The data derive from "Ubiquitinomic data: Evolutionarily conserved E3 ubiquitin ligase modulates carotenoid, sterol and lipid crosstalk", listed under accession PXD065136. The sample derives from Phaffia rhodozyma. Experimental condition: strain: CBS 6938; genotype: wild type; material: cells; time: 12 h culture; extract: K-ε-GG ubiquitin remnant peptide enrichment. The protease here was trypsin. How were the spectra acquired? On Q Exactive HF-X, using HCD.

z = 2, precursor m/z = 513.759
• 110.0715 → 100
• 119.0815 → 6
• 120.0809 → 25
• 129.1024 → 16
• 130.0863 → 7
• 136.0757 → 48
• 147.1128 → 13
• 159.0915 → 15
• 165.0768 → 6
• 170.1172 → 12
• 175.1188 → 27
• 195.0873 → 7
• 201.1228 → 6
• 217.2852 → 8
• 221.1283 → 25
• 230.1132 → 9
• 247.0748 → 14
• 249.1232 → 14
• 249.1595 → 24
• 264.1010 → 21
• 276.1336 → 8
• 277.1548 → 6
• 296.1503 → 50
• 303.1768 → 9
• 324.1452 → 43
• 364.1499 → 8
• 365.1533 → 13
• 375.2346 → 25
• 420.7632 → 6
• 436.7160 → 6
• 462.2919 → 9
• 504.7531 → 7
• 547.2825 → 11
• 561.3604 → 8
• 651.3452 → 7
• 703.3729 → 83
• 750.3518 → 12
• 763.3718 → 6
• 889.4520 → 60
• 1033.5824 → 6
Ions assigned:
mz,ion
110.0715,immonium H
703.3729,y7
889.4520,y8
296.1503,a2
324.1452,b2
175.1188,y1
375.2346,y3
159.0915,immonium W
547.2825,y5
504.7531,prec-H2O++
436.7160,y8-NH3++
201.1228,SL internal
Suggested sequence: HWGVGDSLR
Certainty: secure, 99%
Next best: none
Mods: none; Molecular formula: C45H67N15O13; Bond coverage: 5 of 8; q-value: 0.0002; Residues whose order the peaks leave open: G3-V4, G5-D6, S7-L8